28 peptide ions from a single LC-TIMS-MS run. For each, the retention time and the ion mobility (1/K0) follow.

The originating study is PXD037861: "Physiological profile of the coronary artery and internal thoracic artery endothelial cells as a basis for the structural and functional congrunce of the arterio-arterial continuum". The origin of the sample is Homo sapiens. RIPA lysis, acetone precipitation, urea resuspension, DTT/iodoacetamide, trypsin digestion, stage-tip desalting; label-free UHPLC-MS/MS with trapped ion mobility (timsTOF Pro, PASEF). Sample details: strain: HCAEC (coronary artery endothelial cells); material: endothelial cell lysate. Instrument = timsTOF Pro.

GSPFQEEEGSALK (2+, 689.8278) RT 17.5 min; 1/K0 = 0.978
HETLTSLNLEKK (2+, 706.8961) RT 13.6 min; 1/K0 = 1.046
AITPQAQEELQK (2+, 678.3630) RT 13.4 min; 1/K0 = 1.001
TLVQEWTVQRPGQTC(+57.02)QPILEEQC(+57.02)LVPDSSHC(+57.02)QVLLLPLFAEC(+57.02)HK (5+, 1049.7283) RT 41.2 min; 1/K0 = 1.161
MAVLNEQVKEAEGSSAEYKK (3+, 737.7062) RT 17.0 min; 1/K0 = 1.022
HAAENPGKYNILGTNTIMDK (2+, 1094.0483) RT 21.1 min; 1/K0 = 1.259
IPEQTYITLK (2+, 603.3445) RT 22.3 min; 1/K0 = 0.962
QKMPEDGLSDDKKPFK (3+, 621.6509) RT 12.0 min; 1/K0 = 0.910
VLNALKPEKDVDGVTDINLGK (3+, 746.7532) RT 23.8 min; 1/K0 = 1.002
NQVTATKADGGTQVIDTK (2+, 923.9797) RT 11.2 min; 1/K0 = 1.193
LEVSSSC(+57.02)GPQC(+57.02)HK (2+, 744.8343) RT 8.9 min; 1/K0 = 1.028
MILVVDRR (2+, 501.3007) RT 15.6 min; 1/K0 = 0.891
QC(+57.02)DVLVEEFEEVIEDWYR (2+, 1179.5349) RT 47.4 min; 1/K0 = 1.259
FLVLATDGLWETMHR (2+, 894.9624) RT 36.7 min; 1/K0 = 1.234
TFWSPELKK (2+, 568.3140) RT 19.4 min; 1/K0 = 0.927
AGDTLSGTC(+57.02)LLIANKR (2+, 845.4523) RT 21.5 min; 1/K0 = 1.167
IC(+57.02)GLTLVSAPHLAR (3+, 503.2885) RT 26.3 min; 1/K0 = 0.864
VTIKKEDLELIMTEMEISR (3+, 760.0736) RT 36.1 min; 1/K0 = 0.954
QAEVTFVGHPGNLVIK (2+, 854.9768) RT 24.4 min; 1/K0 = 1.194
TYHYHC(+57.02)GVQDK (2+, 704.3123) RT 7.3 min; 1/K0 = 1.008
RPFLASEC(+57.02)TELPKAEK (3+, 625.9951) RT 16.9 min; 1/K0 = 0.950
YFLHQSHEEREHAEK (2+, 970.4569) RT 7.4 min; 1/K0 = 1.151
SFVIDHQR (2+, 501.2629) RT 10.8 min; 1/K0 = 0.868
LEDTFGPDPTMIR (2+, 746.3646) RT 26.2 min; 1/K0 = 1.035
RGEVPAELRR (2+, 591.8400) RT 9.2 min; 1/K0 = 0.929
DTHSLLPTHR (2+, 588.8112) RT 11.3 min; 1/K0 = 0.941
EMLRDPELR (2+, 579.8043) RT 14.2 min; 1/K0 = 0.941
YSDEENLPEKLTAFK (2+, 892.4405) RT 24.9 min; 1/K0 = 1.122